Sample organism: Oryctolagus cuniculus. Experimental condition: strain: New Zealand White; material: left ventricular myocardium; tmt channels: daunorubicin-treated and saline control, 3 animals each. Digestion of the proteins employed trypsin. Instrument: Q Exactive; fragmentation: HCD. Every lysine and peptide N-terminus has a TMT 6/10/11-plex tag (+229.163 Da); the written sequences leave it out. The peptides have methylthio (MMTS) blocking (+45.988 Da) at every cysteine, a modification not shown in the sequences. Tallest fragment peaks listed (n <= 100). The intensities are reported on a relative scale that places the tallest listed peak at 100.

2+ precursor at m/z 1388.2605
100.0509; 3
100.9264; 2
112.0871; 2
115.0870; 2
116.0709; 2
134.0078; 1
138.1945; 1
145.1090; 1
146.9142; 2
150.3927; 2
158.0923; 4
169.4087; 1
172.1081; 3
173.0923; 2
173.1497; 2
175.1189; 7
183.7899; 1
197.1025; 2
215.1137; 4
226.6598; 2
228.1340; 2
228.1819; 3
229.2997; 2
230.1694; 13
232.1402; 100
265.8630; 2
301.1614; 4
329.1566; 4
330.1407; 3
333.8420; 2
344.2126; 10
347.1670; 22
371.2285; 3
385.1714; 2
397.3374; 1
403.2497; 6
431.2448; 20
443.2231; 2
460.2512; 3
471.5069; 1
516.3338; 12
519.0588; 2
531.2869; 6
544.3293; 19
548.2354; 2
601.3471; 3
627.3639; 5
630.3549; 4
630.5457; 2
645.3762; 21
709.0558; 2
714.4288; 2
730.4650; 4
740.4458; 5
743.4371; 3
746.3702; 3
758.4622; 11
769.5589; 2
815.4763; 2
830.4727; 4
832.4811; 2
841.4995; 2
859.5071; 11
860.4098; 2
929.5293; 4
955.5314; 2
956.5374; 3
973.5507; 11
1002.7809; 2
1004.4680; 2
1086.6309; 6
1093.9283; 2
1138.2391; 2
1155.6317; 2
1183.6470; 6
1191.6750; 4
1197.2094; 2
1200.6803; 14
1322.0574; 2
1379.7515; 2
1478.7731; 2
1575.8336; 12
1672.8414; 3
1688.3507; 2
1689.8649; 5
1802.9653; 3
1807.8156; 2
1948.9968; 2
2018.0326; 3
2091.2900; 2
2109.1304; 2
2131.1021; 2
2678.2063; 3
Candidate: NSITLTNLNPGTEYVVSIVALN(deam)GR, firm
Chemical formula: C119[13C]4H204N31[15N]O40
Precursor error: +1.7 ppm
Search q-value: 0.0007
Protein: Fibronectin (FN1, Q28749)
Residues whose order the peaks leave open: G11-E13, Y14-V16
Peaks accounted for: {"175.1189": "y1 +R", "232.1402": "y2 +G", "347.1670": "y3 +N(deam)", "460.2512": "y4 +L", "531.2869": "y5 +A", "630.3549": "y6 +V", "743.4371": "y7 +I", "830.4727": "y8 +S", "1191.6750": "y11 +YVV", "1478.7731": "y14 +GTE", "1575.8336": "y15 +P", "1689.8649": "y16 +N", "1802.9653": "y17 +L", "344.2126": "b1 +N", "431.2448": "b2 +S", "544.3293": "b3 +I", "645.3762": "b4 +T", "758.4622": "b5 +L", "859.5071": "b6 +T", "973.5507": "b7 +N", "1086.6309": "b8 +L", "1200.6803": "b9 +N", "158.0923": "y1-NH3", "215.1137": "y2-NH3", "329.1566": "y3-H2O", "330.1407": "y3-NH3", "443.2231": "y4-NH3", "1672.8414": "y16-NH3", "627.3639": "b4-H2O", "740.4458": "b5-H2O", "841.4995": "b6-H2O", "955.5314": "b7-H2O", "1183.6470": "b9-NH3", "403.2497": "a2", "516.3338": "a3", "730.4650": "a5", "1379.7515": "parent-NH3++", "228.1340": "int. NL", "371.2285": "int. SIVA", "385.1714": "int. PGTE", "548.2354": "int. PGTEY", "112.0871": "imm R-NH3", "230.1694": "whole tag"}